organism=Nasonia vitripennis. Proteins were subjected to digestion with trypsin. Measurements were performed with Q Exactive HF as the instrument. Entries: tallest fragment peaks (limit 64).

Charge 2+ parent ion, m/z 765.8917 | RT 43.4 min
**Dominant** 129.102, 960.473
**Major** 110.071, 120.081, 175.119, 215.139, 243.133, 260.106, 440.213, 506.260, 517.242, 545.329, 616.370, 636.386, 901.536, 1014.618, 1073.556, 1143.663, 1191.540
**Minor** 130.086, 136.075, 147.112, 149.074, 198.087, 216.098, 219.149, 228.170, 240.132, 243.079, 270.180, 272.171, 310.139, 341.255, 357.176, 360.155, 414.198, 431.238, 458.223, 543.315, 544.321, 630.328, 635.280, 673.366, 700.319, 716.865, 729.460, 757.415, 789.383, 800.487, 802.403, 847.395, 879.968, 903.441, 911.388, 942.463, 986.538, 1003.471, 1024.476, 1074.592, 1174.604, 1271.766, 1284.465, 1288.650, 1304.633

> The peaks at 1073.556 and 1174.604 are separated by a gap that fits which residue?
gap=101.048; residue=threonine (T); residue mass=101.048

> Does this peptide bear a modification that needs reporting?
Modifications to report: none.

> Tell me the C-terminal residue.
Arginine (R).

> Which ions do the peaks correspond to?
175.12 y1 +R | 431.24 y3 +QQ | 544.32 y4 +L | 673.37 y5 +E | 802.40 y6 +E | 960.47 y8 +GT | 1073.56 y9 +I | 1174.60 y10 +T | 1288.65 y11 +N | 243.13 b2 +LE | 357.18 b3 +N | 458.22 b4 +T | 942.46 y8-H2O | 440.21 b4-H2O | 215.14 a2

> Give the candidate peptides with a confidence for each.
LENTIGTEELQQR
Chance of being right: 99%
Competing matches: none in contention
Probable co-eluting peptide: MQKEITALAPSTIK (2+), giving 147.11 y1 | 260.11 b2 | 517.24 b4 | 545.33 y5 | 630.33 b5 | 800.49 y8 | 901.54 y9 | 986.54 b9 | 1014.62 y10 | 1143.66 y11